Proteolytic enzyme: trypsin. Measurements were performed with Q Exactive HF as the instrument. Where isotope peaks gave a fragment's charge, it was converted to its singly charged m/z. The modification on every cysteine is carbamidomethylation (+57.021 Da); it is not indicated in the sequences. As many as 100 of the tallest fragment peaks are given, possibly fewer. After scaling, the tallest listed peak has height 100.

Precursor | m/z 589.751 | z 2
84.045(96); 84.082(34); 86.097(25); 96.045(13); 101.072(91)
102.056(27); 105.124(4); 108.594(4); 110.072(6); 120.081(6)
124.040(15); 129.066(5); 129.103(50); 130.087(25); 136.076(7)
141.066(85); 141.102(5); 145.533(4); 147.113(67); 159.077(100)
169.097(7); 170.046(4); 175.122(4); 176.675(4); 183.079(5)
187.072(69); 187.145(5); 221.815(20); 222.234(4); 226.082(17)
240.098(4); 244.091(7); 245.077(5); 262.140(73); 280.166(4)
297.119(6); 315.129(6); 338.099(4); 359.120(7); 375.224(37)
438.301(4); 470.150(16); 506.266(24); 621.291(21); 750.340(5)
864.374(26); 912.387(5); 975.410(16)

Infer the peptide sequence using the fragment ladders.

Precursor (2+) at m/z 589.751: neutral mass 1177.487 Da.

y series, read from the C-terminus, starting from water plus a proton (19.018):
y1 147.113: +128.095 = K
y2 262.140: +115.027 = D
y3 375.224: +113.084 = L/I
y4 506.266: +131.042 = M
y5 621.291: +115.025 = D
y6 750.340: +129.049 = E
y7 864.374: +114.034 = N
MH+ exceeds the last y ion by 314.12, corresponding to a gap that may be Q + W (this step gives no order)

b series, read from the N-terminus, beginning at a proton (1.007):
b? 187.072: +186.065 = a gap that may be W, or A + D, or E + G (this step gives no order)
b? 315.129: +128.057 = Q

Together the steps give [186.065]QNEDMLDK, with each open stretch written as its mass. Mass does not tell L from I, so L stands for either.

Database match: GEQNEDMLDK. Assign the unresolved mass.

Gap 186.065 -> GE (186.064)
Whole peptide: calculated 1177.492 Da, measured 1177.487.

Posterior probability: 99%
Labelled peaks: immonium E-18 = 84.045; immonium K-17 = 84.082; immonium L/I = 86.097; immonium Q = 101.072; immonium E = 102.056; y1-18 = 129.103; y1-17 = 130.087; y1 = 147.113; a2 = 159.077; b2 = 187.072; int. NE-18 = 226.082; int. NE = 244.091; int. ED = 245.077; y2 = 262.140; b3-18 = 297.119; b3 = 315.129; int. NED = 359.120; y3 = 375.224; y4 = 506.266; y5 = 621.291; y6 = 750.340; y7 = 864.374; y8-17 = 975.410